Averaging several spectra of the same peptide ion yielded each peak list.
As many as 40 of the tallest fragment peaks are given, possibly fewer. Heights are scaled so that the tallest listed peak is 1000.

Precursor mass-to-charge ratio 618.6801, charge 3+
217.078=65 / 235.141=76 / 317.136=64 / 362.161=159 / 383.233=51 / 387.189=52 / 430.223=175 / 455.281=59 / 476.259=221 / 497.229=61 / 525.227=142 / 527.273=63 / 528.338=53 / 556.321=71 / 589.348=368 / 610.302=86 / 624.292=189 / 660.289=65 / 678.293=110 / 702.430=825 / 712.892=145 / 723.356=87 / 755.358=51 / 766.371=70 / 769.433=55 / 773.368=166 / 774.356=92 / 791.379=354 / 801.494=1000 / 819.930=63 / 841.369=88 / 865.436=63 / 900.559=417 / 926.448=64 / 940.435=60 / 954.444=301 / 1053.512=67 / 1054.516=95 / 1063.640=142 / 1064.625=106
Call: STQIPTYYVVLLESIK (99%)
Modifications: none
Cleavages seen: 9 of 15
Order not shown by the fragments: S1-Q3, T6-Y7, E13-K16
Ion assignments:
801.494,y7
702.430,y6
900.559,y8
589.348,y5
791.379,b7
954.444,b8
476.259,y4
624.292,int. PTYYV
430.223,b4
773.368,b7-H2O
362.161,int. PTY
712.892,y12 2+
525.227,int. PTYY
1063.640,y9
1064.625,y9 13C
774.356,b7-NH3
723.356,int. PTYYVV
610.302,b6-H2O
1053.512,b9
217.078,int. ES
317.136,b3
926.448,a8
527.273,b5
455.281,int. VLLE
769.433,y13 2+

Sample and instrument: Origin (species): Zea mays. Peptides were fragmented with CID.